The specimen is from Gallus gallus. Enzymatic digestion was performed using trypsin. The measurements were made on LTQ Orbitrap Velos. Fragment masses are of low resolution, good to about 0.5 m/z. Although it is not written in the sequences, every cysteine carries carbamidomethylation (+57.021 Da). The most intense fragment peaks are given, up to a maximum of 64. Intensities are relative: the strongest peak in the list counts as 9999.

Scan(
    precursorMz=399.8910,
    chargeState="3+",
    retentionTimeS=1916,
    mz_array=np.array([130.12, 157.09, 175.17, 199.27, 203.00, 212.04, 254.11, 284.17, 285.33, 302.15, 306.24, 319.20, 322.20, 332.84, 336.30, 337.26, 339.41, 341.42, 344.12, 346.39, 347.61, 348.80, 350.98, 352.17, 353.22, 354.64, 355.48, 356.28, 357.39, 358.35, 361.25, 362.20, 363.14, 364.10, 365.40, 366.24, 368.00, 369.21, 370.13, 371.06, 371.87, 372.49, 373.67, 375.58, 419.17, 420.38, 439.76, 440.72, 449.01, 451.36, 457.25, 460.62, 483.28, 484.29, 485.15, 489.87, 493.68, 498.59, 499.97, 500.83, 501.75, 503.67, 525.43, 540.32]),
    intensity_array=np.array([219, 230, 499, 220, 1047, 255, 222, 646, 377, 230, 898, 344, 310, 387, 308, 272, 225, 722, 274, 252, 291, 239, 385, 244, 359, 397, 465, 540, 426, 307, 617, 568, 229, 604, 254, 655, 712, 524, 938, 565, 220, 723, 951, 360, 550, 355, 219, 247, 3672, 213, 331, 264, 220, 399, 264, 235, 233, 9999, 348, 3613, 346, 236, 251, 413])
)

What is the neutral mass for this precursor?
The m/z less the proton mass (1.00728), all multiplied by 3, is 1196.651 Da.

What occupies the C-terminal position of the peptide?
Arginine (R).

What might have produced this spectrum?
TTVGVELHVSR
Posterior probability: 99%
Other candidates: none

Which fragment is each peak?
498.59 y9^2+
449.01 y8^2+
203.00 b2
306.24 y5^2+
361.25 y3
302.15 b3

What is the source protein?
Zona pellucida glycoprotein 2 (ZP2, A0A8V0YZB1), residues 435 to 445 (shared; other genes: 1).

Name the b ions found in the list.
b2 and b3.